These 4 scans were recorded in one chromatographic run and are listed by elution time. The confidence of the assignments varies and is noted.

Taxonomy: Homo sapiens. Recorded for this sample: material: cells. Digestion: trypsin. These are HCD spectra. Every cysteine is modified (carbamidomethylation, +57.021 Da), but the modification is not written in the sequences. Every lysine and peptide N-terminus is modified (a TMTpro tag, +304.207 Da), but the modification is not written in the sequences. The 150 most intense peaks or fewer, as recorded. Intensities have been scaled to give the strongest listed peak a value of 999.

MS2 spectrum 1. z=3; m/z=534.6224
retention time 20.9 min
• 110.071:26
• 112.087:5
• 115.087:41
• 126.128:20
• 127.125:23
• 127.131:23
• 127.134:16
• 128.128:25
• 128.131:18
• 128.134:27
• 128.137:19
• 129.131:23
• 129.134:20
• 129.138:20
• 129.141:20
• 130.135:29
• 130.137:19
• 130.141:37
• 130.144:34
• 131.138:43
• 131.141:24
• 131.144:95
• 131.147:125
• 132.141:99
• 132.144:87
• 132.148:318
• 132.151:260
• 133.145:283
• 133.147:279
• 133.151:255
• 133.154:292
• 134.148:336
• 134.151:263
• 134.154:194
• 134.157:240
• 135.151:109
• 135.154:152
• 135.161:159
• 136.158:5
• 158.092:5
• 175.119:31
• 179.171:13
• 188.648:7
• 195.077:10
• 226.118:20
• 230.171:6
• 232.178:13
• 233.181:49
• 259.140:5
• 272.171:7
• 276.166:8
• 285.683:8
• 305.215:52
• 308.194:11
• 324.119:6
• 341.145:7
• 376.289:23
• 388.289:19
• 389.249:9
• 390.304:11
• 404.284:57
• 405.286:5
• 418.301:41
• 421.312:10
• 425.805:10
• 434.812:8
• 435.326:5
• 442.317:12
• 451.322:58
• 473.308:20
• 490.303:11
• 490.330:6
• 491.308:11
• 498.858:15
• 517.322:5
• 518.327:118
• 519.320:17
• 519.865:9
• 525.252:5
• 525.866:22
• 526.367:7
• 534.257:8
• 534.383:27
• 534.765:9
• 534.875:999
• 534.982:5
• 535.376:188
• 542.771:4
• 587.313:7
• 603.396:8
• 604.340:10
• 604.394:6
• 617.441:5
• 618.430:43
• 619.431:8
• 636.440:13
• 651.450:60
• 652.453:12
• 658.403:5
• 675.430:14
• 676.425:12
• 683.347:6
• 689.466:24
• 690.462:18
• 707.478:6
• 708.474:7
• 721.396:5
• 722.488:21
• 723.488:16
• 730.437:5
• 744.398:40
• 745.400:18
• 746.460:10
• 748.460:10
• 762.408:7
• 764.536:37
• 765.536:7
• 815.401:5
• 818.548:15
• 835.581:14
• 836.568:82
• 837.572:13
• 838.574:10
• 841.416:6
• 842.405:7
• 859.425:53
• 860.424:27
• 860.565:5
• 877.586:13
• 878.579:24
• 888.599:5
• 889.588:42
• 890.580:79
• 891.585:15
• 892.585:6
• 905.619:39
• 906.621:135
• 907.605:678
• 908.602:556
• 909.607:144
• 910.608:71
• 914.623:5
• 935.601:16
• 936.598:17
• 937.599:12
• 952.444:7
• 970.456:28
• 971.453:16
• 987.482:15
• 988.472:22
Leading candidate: VNPQD[Dehydrated]GTNTLTR 45% / VNPQDGT[Dehydrated]NTLTR 40%
Too few site-determining ions to place the modification firmly.
Explained peaks, taking the likeliest candidate:
mz,ion
134.15,reporter ion
132.15,reporter ion
133.15,reporter ion
133.15,reporter ion
133.15,reporter ion
134.15,reporter ion
132.15,reporter ion
133.15,reporter ion
134.16,reporter ion
134.15,reporter ion
135.16,reporter ion
135.15,reporter ion
131.15,reporter ion
518.33,b(2)
135.15,reporter ion
132.14,reporter ion
131.14,reporter ion
132.14,reporter ion
404.28,b(1)
859.43,y(8)
305.22,cleaved tag
131.14,reporter ion
744.40,y(7)-H2O
130.14,reporter ion
130.14,reporter ion
175.12,y(1)
130.14,reporter ion
970.46,y(9)-NH3
860.42,y(8) iso1
128.13,reporter ion
128.13,reporter ion
131.14,reporter ion
129.13,reporter ion
376.29,a(1)
127.13,reporter ion
127.13,reporter ion
129.13,reporter ion
126.13,reporter ion
129.14,reporter ion
129.14,reporter ion
128.14,reporter ion
130.14,reporter ion
128.13,reporter ion
745.40,y(7)-H2O iso1
127.13,reporter ion
971.45,y(9)-NH3 iso1
987.48,y(9)
490.30,y(4)
604.34,y(5)
389.25,y(3)
276.17,y(2)
762.41,y(7)
842.41,y(8)-NH3
587.31,y(5)-NH3
490.33,a(2)
841.42,y(8)-H2O
158.09,y(1)-NH3
112.09,imm(R-NH3)
259.14,y(2)-NH3
405.29,b(1) iso1
136.16,reporter ion iso1
542.77,y(10)²⁺

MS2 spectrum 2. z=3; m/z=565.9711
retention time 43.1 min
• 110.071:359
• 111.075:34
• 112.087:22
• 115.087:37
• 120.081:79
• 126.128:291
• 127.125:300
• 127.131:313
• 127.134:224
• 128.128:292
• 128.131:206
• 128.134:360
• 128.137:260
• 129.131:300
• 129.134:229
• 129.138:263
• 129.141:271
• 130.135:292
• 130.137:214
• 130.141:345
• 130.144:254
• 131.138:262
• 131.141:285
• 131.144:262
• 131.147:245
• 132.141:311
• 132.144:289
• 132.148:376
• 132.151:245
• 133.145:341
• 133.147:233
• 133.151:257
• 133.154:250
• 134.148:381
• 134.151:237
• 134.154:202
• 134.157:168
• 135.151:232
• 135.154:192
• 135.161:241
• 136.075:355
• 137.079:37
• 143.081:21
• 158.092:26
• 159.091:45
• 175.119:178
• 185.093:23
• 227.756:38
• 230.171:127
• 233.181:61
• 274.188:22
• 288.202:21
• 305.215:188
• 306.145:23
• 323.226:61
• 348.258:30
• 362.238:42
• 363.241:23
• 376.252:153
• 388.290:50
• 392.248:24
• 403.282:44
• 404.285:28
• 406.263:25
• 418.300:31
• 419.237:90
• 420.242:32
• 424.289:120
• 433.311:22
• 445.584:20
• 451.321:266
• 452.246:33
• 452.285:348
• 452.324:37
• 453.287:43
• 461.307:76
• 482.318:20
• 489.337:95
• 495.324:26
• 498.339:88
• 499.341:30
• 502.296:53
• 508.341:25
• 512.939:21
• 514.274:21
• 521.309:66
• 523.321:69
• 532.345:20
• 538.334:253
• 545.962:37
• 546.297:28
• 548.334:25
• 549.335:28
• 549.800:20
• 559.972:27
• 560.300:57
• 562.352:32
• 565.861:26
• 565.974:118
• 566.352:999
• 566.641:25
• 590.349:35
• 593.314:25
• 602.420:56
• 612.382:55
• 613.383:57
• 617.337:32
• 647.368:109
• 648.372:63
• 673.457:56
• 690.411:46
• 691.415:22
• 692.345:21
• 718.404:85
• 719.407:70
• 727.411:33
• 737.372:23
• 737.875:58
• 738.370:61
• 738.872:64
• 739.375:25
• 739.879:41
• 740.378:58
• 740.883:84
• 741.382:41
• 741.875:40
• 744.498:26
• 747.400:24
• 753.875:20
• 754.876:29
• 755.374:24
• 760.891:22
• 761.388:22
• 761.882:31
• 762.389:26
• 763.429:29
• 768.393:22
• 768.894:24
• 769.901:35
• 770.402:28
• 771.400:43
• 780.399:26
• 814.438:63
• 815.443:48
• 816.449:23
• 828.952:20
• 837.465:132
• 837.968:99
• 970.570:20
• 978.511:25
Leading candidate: GVEGAYSDNPIIR via the M+1 peak 90%
Elemental formula: C68[13C]7H120N18[15N]2O24
Explained intensity: 66%
Backbone bonds with an ion: 11 of 12
Explained peaks:
mz,ion
134.15,reporter ion
132.15,reporter ion
128.13,reporter ion
136.08,imm(Y)
130.14,reporter ion
133.15,reporter ion
127.13,reporter ion
132.14,reporter ion
127.13,reporter ion
129.13,reporter ion
130.14,reporter ion
128.13,reporter ion
126.13,reporter ion
132.14,reporter ion
131.14,reporter ion
129.14,reporter ion
129.14,reporter ion
131.14,reporter ion
131.14,reporter ion
128.14,reporter ion
133.15,reporter ion
130.14,reporter ion
133.15,reporter ion
131.15,reporter ion
132.15,reporter ion
135.16,reporter ion
134.15,reporter ion
133.15,reporter ion
135.15,reporter ion
129.13,reporter ion
127.13,reporter ion
130.14,reporter ion
128.13,reporter ion
134.15,reporter ion
135.15,reporter ion
305.22,cleaved tag
175.12,y(1)
134.16,reporter ion
647.37,b(4)
498.34,y(4)
718.40,b(5)
461.31,b(2)
719.41,b(5) iso1
648.37,b(4) iso1
814.44,y(7)
613.38,y(5) iso1
612.38,y(5)
815.44,y(7) iso1
690.41,a(5)
362.24,b(1)
137.08,imm(Y) iso1
590.35,b(3)
727.41,y(6)
562.35,a(3)
499.34,y(4) iso1
559.97,precursor-NH3³⁺
158.09,y(1)-NH3
816.45,y(7) iso2
433.31,a(2)
112.09,imm(R-NH3)
691.42,a(5) iso1
288.20,y(2)

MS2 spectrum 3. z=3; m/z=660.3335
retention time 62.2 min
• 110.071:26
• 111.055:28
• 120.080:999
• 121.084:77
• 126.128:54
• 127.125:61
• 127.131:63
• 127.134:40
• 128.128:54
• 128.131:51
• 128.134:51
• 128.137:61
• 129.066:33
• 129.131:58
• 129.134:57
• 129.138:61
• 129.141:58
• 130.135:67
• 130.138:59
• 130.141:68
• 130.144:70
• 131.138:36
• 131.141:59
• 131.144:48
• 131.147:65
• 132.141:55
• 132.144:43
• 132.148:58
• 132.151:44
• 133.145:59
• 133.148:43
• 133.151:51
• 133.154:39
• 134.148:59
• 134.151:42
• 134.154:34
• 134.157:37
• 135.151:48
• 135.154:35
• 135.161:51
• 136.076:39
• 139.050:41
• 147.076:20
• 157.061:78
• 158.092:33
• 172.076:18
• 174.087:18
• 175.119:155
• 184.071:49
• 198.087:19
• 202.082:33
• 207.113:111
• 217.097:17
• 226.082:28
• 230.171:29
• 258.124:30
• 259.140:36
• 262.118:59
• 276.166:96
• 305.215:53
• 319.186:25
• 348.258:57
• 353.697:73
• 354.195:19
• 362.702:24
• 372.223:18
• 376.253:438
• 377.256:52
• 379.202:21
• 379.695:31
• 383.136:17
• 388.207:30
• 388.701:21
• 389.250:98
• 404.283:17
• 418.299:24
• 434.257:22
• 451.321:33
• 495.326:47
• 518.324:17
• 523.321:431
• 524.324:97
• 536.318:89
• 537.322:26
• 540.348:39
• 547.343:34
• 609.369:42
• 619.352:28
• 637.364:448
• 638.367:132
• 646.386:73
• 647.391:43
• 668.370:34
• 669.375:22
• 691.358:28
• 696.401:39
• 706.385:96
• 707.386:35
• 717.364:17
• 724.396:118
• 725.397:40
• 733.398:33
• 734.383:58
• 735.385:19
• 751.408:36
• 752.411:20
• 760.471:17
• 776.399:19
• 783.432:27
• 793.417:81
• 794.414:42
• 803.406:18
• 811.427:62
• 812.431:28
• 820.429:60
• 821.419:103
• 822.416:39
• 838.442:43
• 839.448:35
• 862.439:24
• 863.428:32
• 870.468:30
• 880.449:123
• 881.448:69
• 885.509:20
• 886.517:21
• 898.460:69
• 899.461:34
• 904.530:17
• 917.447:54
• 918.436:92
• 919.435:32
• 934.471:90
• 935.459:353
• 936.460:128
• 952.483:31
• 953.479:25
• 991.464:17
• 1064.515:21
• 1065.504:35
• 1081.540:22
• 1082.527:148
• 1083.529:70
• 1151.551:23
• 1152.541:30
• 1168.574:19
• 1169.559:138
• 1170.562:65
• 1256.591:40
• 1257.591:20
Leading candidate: none found

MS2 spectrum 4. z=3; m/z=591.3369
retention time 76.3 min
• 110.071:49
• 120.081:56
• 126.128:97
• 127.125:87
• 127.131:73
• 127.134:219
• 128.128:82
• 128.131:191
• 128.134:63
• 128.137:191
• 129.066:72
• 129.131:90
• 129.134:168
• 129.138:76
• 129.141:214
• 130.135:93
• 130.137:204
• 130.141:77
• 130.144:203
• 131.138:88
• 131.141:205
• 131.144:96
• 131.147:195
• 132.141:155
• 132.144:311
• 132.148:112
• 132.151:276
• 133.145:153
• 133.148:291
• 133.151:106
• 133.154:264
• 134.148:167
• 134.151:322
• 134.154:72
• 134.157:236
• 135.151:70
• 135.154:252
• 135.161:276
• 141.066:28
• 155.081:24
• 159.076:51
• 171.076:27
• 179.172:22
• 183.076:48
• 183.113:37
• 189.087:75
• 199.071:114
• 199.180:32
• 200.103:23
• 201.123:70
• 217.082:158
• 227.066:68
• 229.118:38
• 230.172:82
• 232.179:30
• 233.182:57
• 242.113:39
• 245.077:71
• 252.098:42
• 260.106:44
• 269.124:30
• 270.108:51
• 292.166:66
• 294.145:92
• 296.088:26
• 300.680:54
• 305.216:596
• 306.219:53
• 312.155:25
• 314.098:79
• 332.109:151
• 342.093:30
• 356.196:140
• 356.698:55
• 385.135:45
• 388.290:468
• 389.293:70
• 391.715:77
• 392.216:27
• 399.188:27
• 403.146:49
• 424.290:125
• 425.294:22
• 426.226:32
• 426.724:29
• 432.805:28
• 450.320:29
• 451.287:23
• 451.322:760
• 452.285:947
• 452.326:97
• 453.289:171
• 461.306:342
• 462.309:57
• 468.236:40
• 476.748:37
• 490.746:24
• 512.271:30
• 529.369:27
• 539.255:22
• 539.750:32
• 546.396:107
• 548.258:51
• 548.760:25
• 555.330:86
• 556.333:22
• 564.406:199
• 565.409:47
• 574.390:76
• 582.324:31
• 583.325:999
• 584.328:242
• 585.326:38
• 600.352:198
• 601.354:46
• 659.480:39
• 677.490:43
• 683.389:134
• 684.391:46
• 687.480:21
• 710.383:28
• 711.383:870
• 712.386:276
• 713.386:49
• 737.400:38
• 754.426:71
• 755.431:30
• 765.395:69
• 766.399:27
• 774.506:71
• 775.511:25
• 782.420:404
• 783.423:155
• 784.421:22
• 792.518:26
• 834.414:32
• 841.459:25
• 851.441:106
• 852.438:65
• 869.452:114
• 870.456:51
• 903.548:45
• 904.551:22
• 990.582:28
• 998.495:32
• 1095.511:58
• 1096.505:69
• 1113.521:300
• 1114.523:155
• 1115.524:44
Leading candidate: unknown